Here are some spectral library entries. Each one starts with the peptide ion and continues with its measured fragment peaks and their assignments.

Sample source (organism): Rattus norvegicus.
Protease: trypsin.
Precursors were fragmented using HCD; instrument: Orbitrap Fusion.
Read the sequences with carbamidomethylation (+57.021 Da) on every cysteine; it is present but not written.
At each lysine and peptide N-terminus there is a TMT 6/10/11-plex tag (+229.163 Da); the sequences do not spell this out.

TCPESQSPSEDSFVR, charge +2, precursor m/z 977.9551
120.081 20 Imm-F
142.097 10
151.849 5
151.858 9
151.878 9
151.888 6
157.097 10 internal SP-CO
158.092 11 y1-NH3
167.081 6 internal SP-H2O
173.149 9
175.119 55 y1
176.160 6
185.092 7 internal SP
186.153 7
188.159 11
199.071 7
199.108 8 internal PE-CO
207.113 14 internal SF-CO
216.097 6 internal SQ
219.149 7
227.102 12 internal PE
230.170 88 tag ion
235.108 7 internal SF
248.181 6
257.161 19 y2-NH3
274.187 7 y2
287.192 11
296.124 18 internal PES-H2O
303.223 26 a1
313.207 9
314.134 16 internal PES
331.218 38 b1
332.124 5
376.276 5
387.133 14 internal CPE
400.240 6
404.229 7 y3-NH3
421.256 6 y3
429.162 22 internal PSED
442.193 6 internal PESQ
463.254 27 a2
473.237 8 b2-H2O
474.164 6 internal CPES
491.249 42 b2
498.183 11
508.288 100 y4
516.194 16 internal PSEDS
606.289 8 y5-NH3
623.315 15 y5
663.262 6 internal PSEDSF
689.350 13 a4
717.344 24 b4
786.367 5 b5-H2O
804.376 13 b5
821.405 11
904.441 10 a6
932.434 18 b6
936.443 16 y8
991.475 8 a7
1001.454 6 b7-H2O
1019.467 24 b7
1023.477 9 y9
1238.562 9 y11
1464.656 9 y13
Conf.: near certain, 99%

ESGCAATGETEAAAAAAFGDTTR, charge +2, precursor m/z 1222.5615
120.081 17 Imm-F
158.092 19 y1-NH3
169.097 7
175.119 55 y1
181.599 14
185.092 8
188.159 12
214.118 9 internal AAA
230.170 87 tag ion
230.177 7
259.140 12 y2-NH3
270.108 7 internal TGE-H2O
276.167 21 y2
285.156 13 internal AAAA
288.119 10 internal TGE
311.171 6
320.124 11 internal FGD
331.218 53 a1
333.188 23
359.213 59 b1
360.188 9 y3-NH3
371.156 7
377.215 100 y3
387.201 7
418.250 18 a2
446.245 32 b2
473.218 7
475.214 9 y4-NH3
475.271 8 a3
492.242 6 y4
503.266 24 b3
549.263 9 y5
572.288 11
597.268 9
635.303 72 a4
643.324 9
652.786 12
663.298 87 b4
679.304 7 y6-NH3
696.332 14 y6
706.339 41 a5
734.334 64 b5
767.369 14 y7
777.377 13 a6
805.372 69 b6
838.405 11 y8
878.423 11 a7
906.419 31 b7
909.443 17 y9
963.440 16 b8
980.481 14 y10
1051.518 14 y11
1064.487 14 a9
1092.481 14 b9
1122.553 25 y12
1193.527 8 b10
1213.557 9 parent-H2O++
1251.593 7 y13
1322.575 13 b11
1352.645 12 y14
1393.611 11 b12
1464.644 7 b13
1538.709 10 y16
1710.792 7 y18
Conf.: near certain, 99%

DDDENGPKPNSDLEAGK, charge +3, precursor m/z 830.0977
155.126 3
156.076 3
158.092 5
159.091 10
173.149 6
175.119 26
176.159 5
181.599 4
186.153 6
188.159 10
212.103 6
212.139 4
226.082 2
229.166 3
230.170 100 tag ion
240.134 5
248.181 8
273.119 4
273.212 5
279.178 3
290.146 25
313.244 4
317.202 3 a1
345.197 11 b1
359.213 4
362.224 2
376.276 13 y1
386.260 6
388.147 3
388.239 3
409.187 3
414.163 4 internal PNSD
432.230 4 a2
433.297 13 y2
460.225 16 b2
465.269 4
490.319 3
503.267 4
504.335 17 y3
512.339 4 internal GPK
574.225 4
575.252 29 b3
602.333 3
604.324 2
630.329 3
633.378 7 y4
650.350 4
651.343 8
665.339 7 b8++
676.299 5 a4
704.295 9 b4
746.462 15 y5
770.888 2 b10++
790.342 5 a5
818.337 12 b5
870.456 2
871.916 7 b12++
875.357 9 b6
948.517 4 y7
955.882 2
972.412 4 b7
989.438 9
1159.615 14 y9
1166.077 3
Conf.: near certain, 99%

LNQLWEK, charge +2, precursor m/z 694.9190
159.091 4 Imm-W
167.118 3
171.113 6
173.149 4
175.156 3
176.159 5
186.153 5
188.159 7
195.113 6
199.107 4
226.082 3
230.170 100 tag ion
230.177 5
243.109 7 internal NQ
248.180 6
252.134 3
268.165 4
278.150 3
296.160 9
297.202 2
297.704 3
315.259 24 a1
343.254 31 b1
354.246 3
356.193 6 internal NQL
365.239 4
376.276 30 y1
418.266 3
418.768 6
429.303 4 a2
452.319 5
457.297 24 b2
474.324 11
480.313 30
487.308 3 y2-H2O
505.319 22 y2
557.362 20 a3
565.403 4
585.356 42 b3
593.398 14
653.419 3
670.446 12 a4
686.407 5 parent-NH3++
691.398 29 y3
698.441 29 b4
706.482 4
707.485 5
804.482 12 y4
835.525 6
836.528 8
856.524 7 a5
884.519 10 b5
915.515 4 y5-NH3
932.541 4 y5
1013.562 10 b6
1029.558 2 y6-NH3
1031.571 4
1046.584 10 y6
1159.669 5
1213.683 4
1216.690 3
1230.707 11
1231.703 12
1233.715 9
Conf.: near certain, 99%